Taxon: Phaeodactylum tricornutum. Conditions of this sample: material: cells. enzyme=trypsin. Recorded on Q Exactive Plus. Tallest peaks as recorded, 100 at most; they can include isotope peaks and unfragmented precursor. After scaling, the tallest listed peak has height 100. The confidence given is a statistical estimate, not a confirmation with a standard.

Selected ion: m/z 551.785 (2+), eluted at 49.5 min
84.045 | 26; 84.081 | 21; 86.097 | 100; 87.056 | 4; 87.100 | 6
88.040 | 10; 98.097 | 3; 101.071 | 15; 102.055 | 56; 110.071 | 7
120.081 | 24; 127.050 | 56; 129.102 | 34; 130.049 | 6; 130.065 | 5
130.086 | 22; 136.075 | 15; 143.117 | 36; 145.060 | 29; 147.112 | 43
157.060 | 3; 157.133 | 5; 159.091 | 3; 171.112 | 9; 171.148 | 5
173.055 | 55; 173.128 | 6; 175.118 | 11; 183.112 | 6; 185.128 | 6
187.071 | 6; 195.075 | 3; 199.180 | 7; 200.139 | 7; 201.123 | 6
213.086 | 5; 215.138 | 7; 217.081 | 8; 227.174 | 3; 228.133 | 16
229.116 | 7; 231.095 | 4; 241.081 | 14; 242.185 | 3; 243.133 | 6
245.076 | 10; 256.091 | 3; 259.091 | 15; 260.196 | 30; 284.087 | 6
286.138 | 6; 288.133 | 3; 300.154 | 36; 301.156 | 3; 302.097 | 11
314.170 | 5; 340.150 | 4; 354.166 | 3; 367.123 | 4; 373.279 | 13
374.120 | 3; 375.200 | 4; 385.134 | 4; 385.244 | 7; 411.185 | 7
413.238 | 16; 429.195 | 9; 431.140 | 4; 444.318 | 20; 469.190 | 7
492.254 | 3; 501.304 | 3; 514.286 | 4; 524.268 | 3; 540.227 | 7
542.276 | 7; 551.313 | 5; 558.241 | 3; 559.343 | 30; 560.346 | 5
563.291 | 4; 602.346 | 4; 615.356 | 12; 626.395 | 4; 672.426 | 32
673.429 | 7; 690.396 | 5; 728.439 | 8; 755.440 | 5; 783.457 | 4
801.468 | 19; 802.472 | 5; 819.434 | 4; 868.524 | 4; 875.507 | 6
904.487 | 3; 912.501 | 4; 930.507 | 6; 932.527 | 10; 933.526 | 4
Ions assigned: Imm-L/I (86.097), Imm-E (102.055), b2 (173.055), y1 (147.112), LDA internal (300.154), y1-H2O (129.102), y6 (672.426), y5 (559.343), y2 (260.196), a2 (145.060), Imm-E-H2O (84.045), y1-NH3 (130.086), Imm-K-NH3 (84.081), y4 (444.318), y7 (801.468), LDAL internal (413.238), y3 (373.279), b3 (302.097), Imm-D (88.040), ELDA internal (429.195), y6 iso1 (673.429), b3-H2O (284.087), Imm-L/I iso1 (87.100), y8 (930.507), y7 iso1 (802.472), y5 iso1 (560.346), y8-H2O (912.501), y7-H2O (783.457), b4 (431.140), y2-H2O (242.185), DEE internal (374.120), LDA internal iso1 (301.156)
Best match: GDEELDALIK
Conf.: 99%
Lower-ranked matches: none close
Modifications: none; Molecular formula: C47H79N11O19; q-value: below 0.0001